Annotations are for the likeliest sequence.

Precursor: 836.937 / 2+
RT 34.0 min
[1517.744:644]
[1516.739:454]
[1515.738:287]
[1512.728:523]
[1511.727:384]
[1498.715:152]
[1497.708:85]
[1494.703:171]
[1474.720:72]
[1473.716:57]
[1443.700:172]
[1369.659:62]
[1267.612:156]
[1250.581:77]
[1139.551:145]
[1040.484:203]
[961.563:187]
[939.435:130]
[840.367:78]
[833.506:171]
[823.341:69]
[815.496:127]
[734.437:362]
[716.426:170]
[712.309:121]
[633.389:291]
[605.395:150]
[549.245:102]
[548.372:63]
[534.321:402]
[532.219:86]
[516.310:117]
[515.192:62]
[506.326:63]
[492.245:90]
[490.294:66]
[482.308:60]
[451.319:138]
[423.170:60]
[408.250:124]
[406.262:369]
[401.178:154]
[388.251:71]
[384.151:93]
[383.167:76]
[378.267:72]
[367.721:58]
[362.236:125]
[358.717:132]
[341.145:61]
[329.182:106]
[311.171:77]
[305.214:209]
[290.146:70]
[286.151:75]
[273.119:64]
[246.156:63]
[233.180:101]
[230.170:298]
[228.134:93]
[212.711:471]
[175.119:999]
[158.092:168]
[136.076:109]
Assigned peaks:
mz,ion
136.076,immonium Y
158.092,y1-NH3+
175.119,y1+
228.134,int QV
273.119,y2-NH3+
290.146,y2+
305.214,intact tag
311.171,int QVT-H2O
329.182,int QVT
378.267,a1+
401.178,y3-NH3+
406.262,b1+
423.170,int QYM
492.245,int TVQY
506.326,a2+
516.310,b2-H2O+
532.219,y4-NH3+
534.321,b2+
549.245,y4+
605.395,a3+
633.389,b3+
712.309,y5+
716.426,b4-H2O+
734.437,b4+
815.496,b5-H2O+
823.341,y6-NH3+
833.506,b5+
840.367,y6+
939.435,y7+
961.563,b6+
1040.484,y8+
1139.551,y9+
1250.581,y10-NH3+
1267.612,y10+
Proposed sequence: [TMTpro]-TQVTVQYMQDR
Confidence in the match: 0.99
PTMs: a TMTpro tag on the N-terminus
Chemical formula: C65[13C]7H118N18[15N]2O23S
Bonds covered: 9 of 10
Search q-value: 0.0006
Precursor neutral mass: 1671.859 Da

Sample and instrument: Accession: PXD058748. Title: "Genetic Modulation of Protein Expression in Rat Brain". organism=Rattus norvegicus. Conditions of this sample: material: whole brain. The digest was prepared with trypsin. Peptides were fragmented with HCD and the spectra were recorded on Orbitrap Fusion.